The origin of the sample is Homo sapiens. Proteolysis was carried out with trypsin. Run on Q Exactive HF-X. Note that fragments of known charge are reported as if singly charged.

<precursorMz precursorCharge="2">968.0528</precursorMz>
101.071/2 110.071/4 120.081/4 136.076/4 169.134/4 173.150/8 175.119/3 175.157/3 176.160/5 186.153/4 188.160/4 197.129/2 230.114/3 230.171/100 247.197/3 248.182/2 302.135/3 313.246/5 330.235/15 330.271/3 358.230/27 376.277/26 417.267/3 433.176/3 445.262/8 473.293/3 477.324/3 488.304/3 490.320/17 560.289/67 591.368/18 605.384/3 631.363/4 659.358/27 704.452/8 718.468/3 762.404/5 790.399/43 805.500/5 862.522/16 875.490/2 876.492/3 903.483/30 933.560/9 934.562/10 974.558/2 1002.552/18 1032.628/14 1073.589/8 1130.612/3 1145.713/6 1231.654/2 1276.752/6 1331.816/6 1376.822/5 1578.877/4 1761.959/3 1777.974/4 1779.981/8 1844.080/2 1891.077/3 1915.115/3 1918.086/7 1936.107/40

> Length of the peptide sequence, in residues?
The peptide is 14 residues long.

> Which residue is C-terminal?
K, lysine.

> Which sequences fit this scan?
{"[TMT6plex]-QSDVMIVAGTLTNK[TMT6plex]": "firm"}

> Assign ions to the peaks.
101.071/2 [imm(Q)] 110.071/4 [none] 120.081/4 [none] 136.076/4 [none] 169.134/4 [none] 173.150/8 [none] 175.119/3 [none] 175.157/3 [none] 176.160/5 [none] 186.153/4 [none] 188.160/4 [none] 197.129/2 [none] 230.114/3 [internal AGT] 230.171/100 [tag ion] 247.197/3 [none] 248.182/2 [none] 302.135/3 [internal SDV] 313.246/5 [none] 330.235/15 [a1+] 330.271/3 [none] 358.230/27 [b1+] 376.277/26 [y1+] 417.267/3 [a2+] 433.176/3 [internal SDVM] 445.262/8 [b2+] 473.293/3 [y2-NH3+] 477.324/3 [none] 488.304/3 [none] 490.320/17 [y2+] 560.289/67 [b3+] 591.368/18 [y3+] 605.384/3 [none] 631.363/4 [a4+] 659.358/27 [b4+] 704.452/8 [y4+] 718.468/3 [none] 762.404/5 [a5+] 790.399/43 [b5+] 805.500/5 [y5+] 862.522/16 [y6+] 875.490/2 [a6+] 876.492/3 [none] 903.483/30 [b6+] 933.560/9 [y7+] 934.562/10 [y7+ isotope] 974.558/2 [a7+] 1002.552/18 [b7+] 1032.628/14 [y8+] 1073.589/8 [b8+] 1130.612/3 [b9+] 1145.713/6 [y9+] 1231.654/2 [b10+] 1276.752/6 [y10+] 1331.816/6 [none] 1376.822/5 [none] 1578.877/4 [none] 1761.959/3 [none] 1777.974/4 [none] 1779.981/8 [none] 1844.080/2 [none] 1891.077/3 [none] 1915.115/3 [none] 1918.086/7 [none] 1936.107/40 [none]

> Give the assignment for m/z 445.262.
That's b2+ at m/z 445.262, in other words the first 2 residues (QS), charge 1+.